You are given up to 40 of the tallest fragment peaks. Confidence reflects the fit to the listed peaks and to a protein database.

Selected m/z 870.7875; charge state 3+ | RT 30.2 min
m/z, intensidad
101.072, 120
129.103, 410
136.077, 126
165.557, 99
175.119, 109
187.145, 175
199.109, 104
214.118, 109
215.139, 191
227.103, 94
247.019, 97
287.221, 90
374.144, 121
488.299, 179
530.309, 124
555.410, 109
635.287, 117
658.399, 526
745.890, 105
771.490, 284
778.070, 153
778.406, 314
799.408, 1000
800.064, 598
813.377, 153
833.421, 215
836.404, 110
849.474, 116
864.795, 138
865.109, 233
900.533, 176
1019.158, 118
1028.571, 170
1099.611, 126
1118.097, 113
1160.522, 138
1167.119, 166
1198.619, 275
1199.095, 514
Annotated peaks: 488.299 y4; 658.399 y6; 771.490 y7; 900.533 y8; 1028.571 y9; 1099.611 y10; 745.890 y13++; 1198.619 y20++; 799.408 y20+++; 215.139 b2; 129.103 y1-H2O; 187.145 a2; 865.109 prec-NH3+++; 101.072 imm. Q; 136.077 imm. Y
Likeliest peptide: LTPEM[Oxidation]EQFKYEVAQEIGIANRK (prob. 0.90)
Formula: C115H184N30O37S
Theoretical neutral mass: 2609.3159 Da
Share of listed intensity explained: 50%
From protein: Small acid-soluble spore protein, alpha/beta-type, conserved site (DEACI_0850, A0A8S0X0S5)
Protein's organism: Acididesulfobacillus acetoxydans
Neutral mass: 2609.341 Da

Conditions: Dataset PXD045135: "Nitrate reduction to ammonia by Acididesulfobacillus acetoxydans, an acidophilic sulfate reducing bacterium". Sample from Acididesulfobacillus acetoxydans. Recorded for this sample: strain: DSM 29876; material: cells; medium: anoxic basal medium with glycerol and yeast extract; time: mid-exponential phase; treatment: nitrate as electron acceptor (20 mM nitrate). Peptides were generated by digestion with trypsin. For these measurements the instrument was Orbitrap Exploris 480 and fragmentation was done by HCD.